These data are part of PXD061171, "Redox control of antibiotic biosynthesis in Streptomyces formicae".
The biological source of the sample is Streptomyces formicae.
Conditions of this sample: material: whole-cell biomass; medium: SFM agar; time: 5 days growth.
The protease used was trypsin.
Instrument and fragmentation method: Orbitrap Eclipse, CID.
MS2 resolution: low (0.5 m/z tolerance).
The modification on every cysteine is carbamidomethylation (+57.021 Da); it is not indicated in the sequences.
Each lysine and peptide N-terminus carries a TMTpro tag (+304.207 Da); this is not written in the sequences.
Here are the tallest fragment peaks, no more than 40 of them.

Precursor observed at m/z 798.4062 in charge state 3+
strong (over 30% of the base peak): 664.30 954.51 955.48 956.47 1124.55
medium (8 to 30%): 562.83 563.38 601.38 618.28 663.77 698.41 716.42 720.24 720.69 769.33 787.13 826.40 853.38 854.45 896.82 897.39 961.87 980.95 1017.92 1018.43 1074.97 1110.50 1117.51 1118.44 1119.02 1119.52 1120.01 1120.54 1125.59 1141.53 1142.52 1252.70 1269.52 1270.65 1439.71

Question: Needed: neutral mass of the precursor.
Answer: 2392.197 Da, which is the difference m/z − 1.00728 multiplied by 3.

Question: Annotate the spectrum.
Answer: 562.83 y10++; 601.38 y5; 664.30 b9++; 698.41 b3 or y6-H2O; 716.42 y6; 720.69 b10++; 769.33 b4; 826.40 b5; 853.38 y7; 854.45 y7 M+1; 897.39 b13++; 954.51 y8; 955.48 b6; 956.47 b6 M+1; 961.87 b14++; 980.95 y17++; 1018.43 b15++; 1074.97 b16++; 1110.50 b17++; 1124.55 y10; 1125.59 y10 M+1; 1141.53 b7; 1142.52 b7 M+1; 1252.70 y11; 1269.52 b8; 1270.65 b8 M+1; 1439.71 b10

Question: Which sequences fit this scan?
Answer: {"ETYAGEWQGLTHDEIIAR": "almost certain, 99%"}

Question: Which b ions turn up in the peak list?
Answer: b4, b5, b6, b7, b8, b9, b10, b13, b14, b15, b16 and b17.

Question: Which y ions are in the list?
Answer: y5, y6, y7, y8, y10, y11 and y17.

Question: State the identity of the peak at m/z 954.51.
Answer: The signal at m/z 954.51 is annotated y8: the last 8 residues (THDEIIAR), charge 1+.

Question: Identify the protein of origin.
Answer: Putative, related to broad specificity phosphatase (KY5_2698c, A0A291Q871), residues 86 to 103.